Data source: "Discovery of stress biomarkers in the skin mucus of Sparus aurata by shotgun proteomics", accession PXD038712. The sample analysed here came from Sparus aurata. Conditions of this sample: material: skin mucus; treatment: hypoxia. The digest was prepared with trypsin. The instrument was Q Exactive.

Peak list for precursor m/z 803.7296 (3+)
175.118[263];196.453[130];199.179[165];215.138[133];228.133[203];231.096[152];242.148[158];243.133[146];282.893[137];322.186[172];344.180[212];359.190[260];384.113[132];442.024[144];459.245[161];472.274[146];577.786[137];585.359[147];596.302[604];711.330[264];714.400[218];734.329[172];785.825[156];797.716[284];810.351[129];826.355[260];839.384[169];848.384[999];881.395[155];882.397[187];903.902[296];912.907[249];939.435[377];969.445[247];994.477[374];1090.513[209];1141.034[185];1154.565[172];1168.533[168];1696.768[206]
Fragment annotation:
175.118: y1 +R
322.186: y2 +F
459.245: y3 +H
596.302: y4 +H
711.330: y5 +D
826.355: y6 +D
939.435: y7 +L
1154.565: y9 +SK
577.786: y9^2
848.384: y14^2
912.907: y15^2 +E
969.445: y16^2 +I
1090.513: y18^2 +EL
1141.034: y19^2 +T
359.190: b3 +KTE
472.274: b4 +L
585.359: b5 +I
714.400: b6 +E
839.384: y14-H2O^2
903.902: y15-H2O^2
797.716: p-H2O^3
215.138: int(EL-CO)
231.096: int(TE)
243.133: int(EL)
344.180: int(TEL)
Shortlist:
  KTELIEPEADESKLDDHHFR | 0.99
Calculated mass: 2408.1608 Da
Error: +2.6 ppm
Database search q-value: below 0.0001
Observed mass: 2408.167 Da
Stretches of unproven order: P7-E11, S12-K13